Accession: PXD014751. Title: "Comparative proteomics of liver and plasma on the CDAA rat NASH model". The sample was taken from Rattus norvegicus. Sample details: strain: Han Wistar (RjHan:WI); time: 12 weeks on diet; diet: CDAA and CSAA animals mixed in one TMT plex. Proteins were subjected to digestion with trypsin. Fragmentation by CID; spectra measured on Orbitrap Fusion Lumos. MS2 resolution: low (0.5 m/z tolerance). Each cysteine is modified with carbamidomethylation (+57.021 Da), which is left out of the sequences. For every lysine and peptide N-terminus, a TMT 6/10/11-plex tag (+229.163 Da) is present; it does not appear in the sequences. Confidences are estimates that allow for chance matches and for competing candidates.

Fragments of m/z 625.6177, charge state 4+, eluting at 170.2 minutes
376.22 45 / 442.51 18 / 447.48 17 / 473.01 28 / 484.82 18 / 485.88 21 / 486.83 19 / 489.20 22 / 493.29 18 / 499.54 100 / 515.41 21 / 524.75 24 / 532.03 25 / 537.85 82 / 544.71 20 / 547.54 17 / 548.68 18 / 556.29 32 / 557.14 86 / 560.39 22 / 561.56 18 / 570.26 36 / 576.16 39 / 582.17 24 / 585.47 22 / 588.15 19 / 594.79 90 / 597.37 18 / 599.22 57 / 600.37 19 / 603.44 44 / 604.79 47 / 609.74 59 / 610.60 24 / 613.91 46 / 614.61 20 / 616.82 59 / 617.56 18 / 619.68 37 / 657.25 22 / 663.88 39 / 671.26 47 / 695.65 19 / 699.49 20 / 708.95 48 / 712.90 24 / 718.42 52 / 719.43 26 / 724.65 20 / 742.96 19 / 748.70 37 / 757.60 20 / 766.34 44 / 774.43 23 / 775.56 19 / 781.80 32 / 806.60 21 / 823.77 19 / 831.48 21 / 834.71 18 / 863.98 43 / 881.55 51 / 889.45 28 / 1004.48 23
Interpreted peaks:
376.22 → y1
489.20 → y2
603.44 → y3
718.42 → y4
831.48 → y5
748.70 → y9++
499.54 → y9+++
537.85 → y10+++
863.98 → y11++
576.16 → y11+++
724.65 → y15+++
556.29 → b3
774.43 → b5
889.45 → b6
1004.48 → b7
766.34 → b10++
557.14 → b11+++
594.79 → b12+++
671.26 → b14+++
708.95 → b15+++
719.43 → y4 M+1
Candidate sequences:
#1 VINAFDDGLKHLDNLK	very high, 99%
Modified residues: only the fixed ones
Explained intensity: 46%
Bond coverage: 11 of 15
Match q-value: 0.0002
Measured neutral mass: 2498.442 Da